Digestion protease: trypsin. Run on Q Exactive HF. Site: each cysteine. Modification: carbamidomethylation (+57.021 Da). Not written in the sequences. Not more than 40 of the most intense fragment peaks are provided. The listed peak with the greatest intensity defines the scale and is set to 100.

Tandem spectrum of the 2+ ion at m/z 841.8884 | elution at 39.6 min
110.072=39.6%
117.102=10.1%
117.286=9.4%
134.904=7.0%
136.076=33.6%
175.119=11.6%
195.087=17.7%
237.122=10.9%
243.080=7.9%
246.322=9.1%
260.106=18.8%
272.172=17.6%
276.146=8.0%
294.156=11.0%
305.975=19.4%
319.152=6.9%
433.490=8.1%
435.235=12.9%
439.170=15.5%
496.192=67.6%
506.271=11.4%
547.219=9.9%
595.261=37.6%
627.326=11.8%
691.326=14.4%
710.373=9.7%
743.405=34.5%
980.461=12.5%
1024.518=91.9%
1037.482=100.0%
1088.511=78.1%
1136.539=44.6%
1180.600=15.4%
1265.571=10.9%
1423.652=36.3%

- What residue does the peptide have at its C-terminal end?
  Arginine, R.

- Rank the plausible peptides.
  {"VCGTEVGCSNIAYPR": "very strong, 99%"}

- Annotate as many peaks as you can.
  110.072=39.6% unassigned
117.102=10.1% unassigned
117.286=9.4% unassigned
134.904=7.0% unassigned
136.076=33.6% imm Y
175.119=11.6% y1+
195.087=17.7% unassigned
237.122=10.9% unassigned
243.080=7.9% unassigned
246.322=9.1% unassigned
260.106=18.8% b2+
272.172=17.6% y2+
276.146=8.0% unassigned
294.156=11.0% unassigned
305.975=19.4% unassigned
319.152=6.9% unassigned
433.490=8.1% unassigned
435.235=12.9% y3+
439.170=15.5% unassigned
496.192=67.6% unassigned
506.271=11.4% y4+
547.219=9.9% b5+
595.261=37.6% unassigned
627.326=11.8% unassigned
691.326=14.4% unassigned
710.373=9.7% unassigned
743.405=34.5% unassigned
980.461=12.5% y8+
1024.518=91.9% unassigned
1037.482=100.0% y9+
1088.511=78.1% unassigned
1136.539=44.6% unassigned
1180.600=15.4% unassigned
1265.571=10.9% unassigned
1423.652=36.3% y13+

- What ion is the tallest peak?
  m/z 1037.482 = y9+; the last 9 residues (GCSNIAYPR), charge 1+.